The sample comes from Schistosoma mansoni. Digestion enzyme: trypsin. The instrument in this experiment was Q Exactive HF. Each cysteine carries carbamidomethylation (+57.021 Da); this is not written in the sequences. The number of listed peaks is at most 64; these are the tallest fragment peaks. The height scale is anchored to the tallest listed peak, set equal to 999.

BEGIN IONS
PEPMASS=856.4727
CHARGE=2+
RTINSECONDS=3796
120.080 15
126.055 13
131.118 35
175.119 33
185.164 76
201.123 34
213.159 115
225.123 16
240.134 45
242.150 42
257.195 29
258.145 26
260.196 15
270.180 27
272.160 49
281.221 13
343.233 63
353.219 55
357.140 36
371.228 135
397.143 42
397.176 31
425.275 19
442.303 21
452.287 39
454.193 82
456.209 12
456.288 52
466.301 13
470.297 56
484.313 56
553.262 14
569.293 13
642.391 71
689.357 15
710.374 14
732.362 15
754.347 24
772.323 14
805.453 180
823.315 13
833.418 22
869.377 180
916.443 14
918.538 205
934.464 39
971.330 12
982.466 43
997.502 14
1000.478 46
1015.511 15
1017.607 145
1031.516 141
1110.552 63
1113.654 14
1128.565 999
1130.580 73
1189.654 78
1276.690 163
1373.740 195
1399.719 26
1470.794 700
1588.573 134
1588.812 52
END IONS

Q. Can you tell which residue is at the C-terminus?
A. R (arginine).

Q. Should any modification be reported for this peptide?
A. No reportable modification.

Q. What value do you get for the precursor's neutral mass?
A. Neutral mass = 2 × (m/z − 1.00728) = 1710.931 Da.

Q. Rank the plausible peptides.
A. IQPPSGDVLYSVPALR - near certain

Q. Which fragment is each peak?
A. y1 (175.119); y4 (456.288); y6 (642.391); y7 (805.453); y8 (918.538); y9 (1017.607); y11 (1189.654); y12 (1276.690); y13 (1373.740); y14 (1470.794); b2 (242.150); b2-NH3 (225.123); internal PSGD (357.140); internal PPSGD (454.193); internal PSGDV (456.209); internal PPSGDV (553.262); internal PSGDVL (569.293)
Further peaks fit a co-eluting peptide: VIVTGLPPTGSWQDLK (2+), giving b2 (213.159); y2 (260.196); b5 (470.297); y5 (689.357); y7 (833.418); y8 (934.464); y9 (1031.516); y10 (1128.565); y13 (1399.719)